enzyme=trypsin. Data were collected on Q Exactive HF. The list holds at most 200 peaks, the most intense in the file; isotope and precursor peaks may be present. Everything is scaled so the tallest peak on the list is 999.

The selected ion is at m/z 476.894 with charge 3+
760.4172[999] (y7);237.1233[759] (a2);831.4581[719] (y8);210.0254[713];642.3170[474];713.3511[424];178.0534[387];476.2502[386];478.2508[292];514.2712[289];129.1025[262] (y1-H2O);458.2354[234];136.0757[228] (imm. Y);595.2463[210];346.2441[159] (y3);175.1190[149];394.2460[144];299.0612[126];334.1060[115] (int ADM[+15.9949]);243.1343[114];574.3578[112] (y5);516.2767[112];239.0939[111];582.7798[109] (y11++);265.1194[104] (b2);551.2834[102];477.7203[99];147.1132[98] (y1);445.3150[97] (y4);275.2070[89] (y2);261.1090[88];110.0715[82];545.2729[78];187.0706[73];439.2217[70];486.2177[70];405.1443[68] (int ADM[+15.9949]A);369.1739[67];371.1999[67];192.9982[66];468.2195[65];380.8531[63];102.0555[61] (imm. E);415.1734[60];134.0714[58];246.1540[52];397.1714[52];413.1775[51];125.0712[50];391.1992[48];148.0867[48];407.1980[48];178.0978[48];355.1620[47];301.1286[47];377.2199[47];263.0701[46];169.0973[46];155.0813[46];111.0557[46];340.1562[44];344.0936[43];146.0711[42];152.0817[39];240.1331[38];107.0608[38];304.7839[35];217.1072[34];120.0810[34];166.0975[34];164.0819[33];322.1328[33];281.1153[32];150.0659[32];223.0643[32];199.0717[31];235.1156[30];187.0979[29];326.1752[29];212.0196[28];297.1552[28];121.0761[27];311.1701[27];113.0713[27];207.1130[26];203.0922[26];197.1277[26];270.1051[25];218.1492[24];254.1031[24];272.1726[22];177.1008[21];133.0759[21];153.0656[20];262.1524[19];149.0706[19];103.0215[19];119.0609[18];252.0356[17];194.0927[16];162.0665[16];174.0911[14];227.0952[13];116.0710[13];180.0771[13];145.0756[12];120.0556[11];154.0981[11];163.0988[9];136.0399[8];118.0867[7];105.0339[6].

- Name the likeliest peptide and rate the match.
  TYADM[+15.9949]AGEEVAKK (99%)

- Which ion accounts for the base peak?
  m/z 760.4172, ion y7, the last 7 residues (GEEVAKK), charge 1+.